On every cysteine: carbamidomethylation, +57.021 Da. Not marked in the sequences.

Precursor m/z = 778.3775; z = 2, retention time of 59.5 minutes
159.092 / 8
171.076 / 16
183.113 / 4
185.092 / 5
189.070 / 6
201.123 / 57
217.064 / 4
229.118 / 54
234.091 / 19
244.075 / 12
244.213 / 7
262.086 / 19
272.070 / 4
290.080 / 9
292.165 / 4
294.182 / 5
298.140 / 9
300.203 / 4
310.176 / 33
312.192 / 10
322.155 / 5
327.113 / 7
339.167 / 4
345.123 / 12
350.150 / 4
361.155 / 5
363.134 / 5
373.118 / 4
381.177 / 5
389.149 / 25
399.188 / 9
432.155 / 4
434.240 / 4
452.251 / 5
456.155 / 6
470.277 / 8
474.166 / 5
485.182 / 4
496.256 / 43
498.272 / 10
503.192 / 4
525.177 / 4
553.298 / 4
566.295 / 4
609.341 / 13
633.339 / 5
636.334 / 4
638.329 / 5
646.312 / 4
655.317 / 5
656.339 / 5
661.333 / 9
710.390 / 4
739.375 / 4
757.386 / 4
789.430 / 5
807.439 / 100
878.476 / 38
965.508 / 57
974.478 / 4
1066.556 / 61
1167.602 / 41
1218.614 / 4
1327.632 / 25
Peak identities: 310.176 [y2 +YK]; 496.256 [y3 +W]; 609.341 [y4 +L]; 710.390 [y5 +T]; 807.439 [y6 +P]; 878.476 [y7 +A]; 965.508 [y8 +S]; 1066.556 [y9 +T]; 1167.602 [y10 +T]; 1327.632 [y11 +C]; 229.118 [b2 +VE]; 389.149 [b3 +C]; 292.165 [y2-H2O]; 789.430 [y6-H2O]; 655.317 [y11-H2O²⁺]; 201.123 [a2]; 361.155 [a3]; 234.091 [CT-CO internal]; 244.075 [CT-H2O internal]; 262.086 [CT internal]; 272.070 [EC-H2O internal]; 290.080 [EC internal]; 294.182 [PTL-H2O internal]; 312.192 [PTL internal]; 322.155 [WY-CO internal]; 345.123 [CTT-H2O internal]; 350.150 [WY internal]; 363.134 [CTT internal]; 498.272 [PTLW internal]; 661.333 [PTLWY internal]; 159.092 [imm W]
Potential peptides:
  VECTTSAPTLWYK [0.99]
Modifications: only the fixed ones
Formula: C70H106N16O22S
Error: +1.0 ppm
Bond coverage: 10 of 12
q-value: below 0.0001
From protein: Uncharacterized protein (EHI_059830, C4M342)
Protein's organism: Entamoeba histolytica
Order not shown by the fragments: V1-E2, Y12-K13

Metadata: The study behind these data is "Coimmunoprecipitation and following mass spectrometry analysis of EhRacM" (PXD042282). The sample was obtained from Entamoeba histolytica HM-1:IMSS. Sample conditions: strain: HM-1:IMSS; material: trophozoites; genotype: HA-EhRacM overexpression; treatment: DSP crosslinking; medium: BIS medium; extract: anti-HA co-immunoprecipitation eluate. enzyme=trypsin. The spectra were recorded on Orbitrap Fusion Lumos.